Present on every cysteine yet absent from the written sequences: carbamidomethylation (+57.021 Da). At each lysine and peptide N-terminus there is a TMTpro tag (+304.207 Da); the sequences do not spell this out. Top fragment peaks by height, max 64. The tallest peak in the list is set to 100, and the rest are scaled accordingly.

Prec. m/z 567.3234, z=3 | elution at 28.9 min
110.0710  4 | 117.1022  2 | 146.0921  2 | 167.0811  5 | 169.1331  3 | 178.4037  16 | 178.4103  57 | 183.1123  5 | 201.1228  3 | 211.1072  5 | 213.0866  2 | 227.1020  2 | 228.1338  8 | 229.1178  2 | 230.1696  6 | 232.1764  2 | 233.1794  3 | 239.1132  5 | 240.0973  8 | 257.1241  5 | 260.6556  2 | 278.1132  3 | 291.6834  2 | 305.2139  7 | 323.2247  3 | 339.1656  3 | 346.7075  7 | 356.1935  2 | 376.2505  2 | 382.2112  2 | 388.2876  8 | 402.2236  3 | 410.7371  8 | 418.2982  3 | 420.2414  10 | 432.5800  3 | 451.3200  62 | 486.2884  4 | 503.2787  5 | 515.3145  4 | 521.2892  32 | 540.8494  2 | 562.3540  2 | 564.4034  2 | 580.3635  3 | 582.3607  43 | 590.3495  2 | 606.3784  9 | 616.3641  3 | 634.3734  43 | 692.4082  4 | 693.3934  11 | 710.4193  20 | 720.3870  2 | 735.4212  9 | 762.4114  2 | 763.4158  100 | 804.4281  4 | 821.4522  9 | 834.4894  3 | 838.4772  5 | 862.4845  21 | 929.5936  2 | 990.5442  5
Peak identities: y1 +K (451.3200), y2 +M (582.3607), y2 2+ (291.6834), y3 +Q (710.4193), y4 +Q (838.4772), b1 +D (420.2414), b2 +T (521.2892), b3 +I (634.3734), b4 +E (763.4158), b5 +V (862.4845), b6 +Q (990.5442), y3-H2O (692.4082), y3-NH3 (693.3934), y4-NH3 (821.4522), b2-H2O (503.2787), b3-H2O (616.3641), a3 (606.3784), a4 (735.4212), a5 (834.4894), internal-EV-CO (201.1228), internal-EV-H2O (211.1072), internal-VQ (228.1338), internal-EV (229.1178), internal-QQ (257.1241), internal-VQQ (356.1935), tag ion (305.2139)
Sequence: DTIEVQQMK
Confidence: almost certain
Molecular formula: C61[13C]14H128N14[15N]4O23S; Calculated monoisotopic mass: 1698.9472 Da; Precursor mass error: +0.7 ppm; Intensity explained: 68%; Backbone bonds with an ion: 8 of 8; Measured neutral mass: 1698.948 Da; Specificity: one end was not made by the enzyme; Residues the ladder does not order: none

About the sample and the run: Organism: Homo sapiens. Sample conditions: strain: HCT116; material: cell lysate; extract: soluble fraction after 48-58 °C heat gradient; multiplexed treatments: water control, O-acetyl-ADP-ribose, ADP-ribose, nicotinamide, NAD, AMP (1 mM each). The digest was prepared with trypsin. These are HCD spectra acquired on Orbitrap Fusion Lumos.